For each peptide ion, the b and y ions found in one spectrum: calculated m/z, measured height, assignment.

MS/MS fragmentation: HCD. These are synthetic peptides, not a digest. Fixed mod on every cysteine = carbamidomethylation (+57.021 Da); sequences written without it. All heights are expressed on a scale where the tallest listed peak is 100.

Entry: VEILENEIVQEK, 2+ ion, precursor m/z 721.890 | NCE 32
1343.705[2] "y11"
1214.663[18] "y10"
1101.579[41] "y9"
988.495[42] "y8"
859.452[26] "y7"
827.415[3] "b7"
745.409[10] "y6"
698.372[4] "b6"
616.366[14] "y5"
584.329[2] "b5"
551.293[1] "y9^2+"
503.282[30] "y4"
455.286[4] "b4"
404.214[18] "y3"
342.202[32] "b3"
276.155[8] "y2"
229.118[100] "b2"
147.113[5] "y1"

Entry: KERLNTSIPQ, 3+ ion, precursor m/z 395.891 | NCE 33
942.537[6] "b8"
829.453[31] "b7"
742.421[6] "b6"
641.373[10] "b5"
527.330[3] "b4"
520.298[3] "b9^2+"
471.772[33] "b8^2+"
415.230[69] "b7^2+"
414.246[5] "b3"
371.714[10] "b6^2+"
321.190[6] "b5^2+"
244.129[100] "y2"
147.076[74] "y1"

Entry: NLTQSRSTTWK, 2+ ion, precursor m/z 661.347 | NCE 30
1175.580[33] "b10"
1094.559[100] "y9"
993.511[36] "y8"
989.501[52] "b9"
888.453[16] "b8"
865.453[20] "y7"
622.320[6] "y5"
604.325[24] "y10^2+"
547.783[47] "y9^2+"
497.259[5] "y8^2+"
434.240[13] "y3"
333.192[41] "y2"
329.182[8] "b3"
228.134[32] "b2"
147.113[39] "y1"

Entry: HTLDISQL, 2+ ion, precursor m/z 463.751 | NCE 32
795.400[4] "b7"
667.341[10] "b6"
580.309[44] "b5"
467.225[100] "b4"
352.198[8] "b3"
260.160[5] "y2"
239.114[36] "b2"
132.102[31] "y1"

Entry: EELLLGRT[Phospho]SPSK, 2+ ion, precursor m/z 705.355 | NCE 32
1038.534[24] "y9"
925.450[41] "y8"
812.366[34] "y7"
485.261[23] "b4"
418.230[23] "y4"
372.177[79] "b3"
331.198[41] "y3"
259.092[100] "b2"
234.145[12] "y2"
147.113[36] "y1"

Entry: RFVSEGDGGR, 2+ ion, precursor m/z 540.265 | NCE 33
923.422[32] "y9"
905.411[13] "b9"
791.368[76] "b7"
776.353[16] "y8"
677.285[18] "y7"
619.320[8] "b5"
590.253[5] "y6"
461.210[13] "y5"
403.245[7] "b3"
289.162[100] "y3"
175.119[17] "y1"

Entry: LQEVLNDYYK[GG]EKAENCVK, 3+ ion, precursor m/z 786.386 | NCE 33
1382.673[26] "y10"
1219.610[42] "y9"
1058.504[38] "y16^2+"
993.983[28] "y15^2+"
977.472[50] "y8"
944.449[68] "y14^2+"
887.907[63] "y13^2+"
848.429[37] "y7"
830.885[30] "y12^2+"
773.372[33] "y11^2+"
720.334[44] "y6"
691.840[21] "y10^2+"
649.297[22] "y5"
610.309[16] "y9^2+"
520.255[21] "y4"
470.261[17] "b4"
406.212[19] "y3"
371.193[62] "b3"
246.181[14] "y2"
242.150[100] "b2"
147.113[19] "y1"
136.075[26] "imm(Y)"

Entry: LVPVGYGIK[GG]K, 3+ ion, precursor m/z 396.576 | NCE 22
878.509[5] "y7"
779.441[23] "y6"
722.420[3] "y5"
559.356[6] "y4"
537.819[2] "y9^2+"
502.335[1] "y3"
488.285[100] "y8^2+"
439.758[2] "y7^2+"
389.251[5] "y2"
213.160[19] "b2"
147.113[1] "y1"

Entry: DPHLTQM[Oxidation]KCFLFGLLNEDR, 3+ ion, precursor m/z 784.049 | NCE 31
1383.673[10] "y11"
1223.642[20] "y10"
1076.573[31] "y9"
1069.530[4] "y17^2+"
1001.000[16] "y16^2+"
966.479[3] "b16^2+"
963.489[100] "y8"
944.458[16] "y15^2+"
852.915[5] "b14^2+"
839.372[5] "b7"
816.421[93] "y7"
759.400[18] "y6"
756.387[10] "y12^2+"
694.328[5] "b11^2+"
692.340[15] "y11^2+"
646.315[36] "y5"
637.786[8] "b10^2+"
564.278[8] "b5"
533.231[21] "y4"
463.230[4] "b4"
419.188[4] "y3"
350.146[18] "b3"
290.146[11] "y2"
175.119[28] "y1"

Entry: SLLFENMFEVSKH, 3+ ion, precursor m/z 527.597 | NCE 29
1267.578[2] "y10"
1120.509[13] "y9"
991.467[16] "y8"
877.424[9] "y7"
835.402[2] "b7"
747.376[8] "y12^2+"
746.383[24] "y6"
704.361[1] "b6"
690.834[100] "y11^2+"
634.292[83] "y10^2+"
599.315[15] "y5"
560.758[28] "y9^2+"
496.237[10] "y8^2+"
470.272[11] "y4"
439.215[1] "y7^2+"
373.695[3] "y6^2+"
371.204[15] "y3"
314.207[9] "b3"
284.172[4] "y2"
201.123[64] "b2"
156.077[36] "y1"

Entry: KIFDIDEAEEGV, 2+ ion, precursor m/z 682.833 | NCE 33
1247.579[10] "b11"
1190.558[17] "b10"
1061.515[61] "b9"
932.472[54] "b8"
861.435[45] "b7"
732.393[37] "b6"
617.366[30] "b5"
504.282[24] "b4"
389.255[30] "b3"
366.700[5] "b6^2+"
304.150[13] "y3"
242.186[5] "b2"
175.108[100] "y2"
118.086[61] "y1"